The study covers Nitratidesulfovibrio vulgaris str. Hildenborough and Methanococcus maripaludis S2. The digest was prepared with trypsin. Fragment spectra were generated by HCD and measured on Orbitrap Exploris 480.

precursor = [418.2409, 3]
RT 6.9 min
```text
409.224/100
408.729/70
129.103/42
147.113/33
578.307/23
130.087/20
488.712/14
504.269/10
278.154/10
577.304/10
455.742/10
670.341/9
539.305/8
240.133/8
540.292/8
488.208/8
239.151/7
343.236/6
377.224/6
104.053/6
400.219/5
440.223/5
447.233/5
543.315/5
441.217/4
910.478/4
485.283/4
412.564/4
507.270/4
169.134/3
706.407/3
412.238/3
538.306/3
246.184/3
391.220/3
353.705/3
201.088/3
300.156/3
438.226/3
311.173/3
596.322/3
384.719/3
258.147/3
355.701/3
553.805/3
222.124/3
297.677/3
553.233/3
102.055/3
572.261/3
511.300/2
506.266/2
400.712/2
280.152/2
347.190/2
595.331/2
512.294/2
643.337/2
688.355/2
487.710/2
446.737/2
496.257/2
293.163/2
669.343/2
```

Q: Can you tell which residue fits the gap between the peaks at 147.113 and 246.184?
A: The gap amounts to 99.071; the matching residue is valine (V) at residue mass 99.068.

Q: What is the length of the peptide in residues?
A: The peptide has 11 residues.

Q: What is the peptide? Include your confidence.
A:
1. ARKEPQAEPVK 99%

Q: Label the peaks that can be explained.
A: 147.113 [y1] | 246.184 [y2] | 343.236 [y3] | 543.315 [y5] | 384.719 [y7 2+] | 485.283 [b4] | 355.701 [b6 2+] | 391.220 [b7 2+] | 910.478 [b8] | 455.742 [b8 2+] | 504.269 [b9 2+] | 553.805 [b10 2+] | 129.103 [y1-H2O] | 130.087 [y1-NH3] | 347.190 [b6-NH3 2+] | 446.737 [b8-H2O 2+] | 447.233 [b8-NH3 2+] | 412.238 [p-H2O 3+] | 412.564 [p-NH3 3+] | 511.300 [int. RKEP] | 102.055 [Imm-E]

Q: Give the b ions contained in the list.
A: b4, b6, b7, b8, b9 and b10.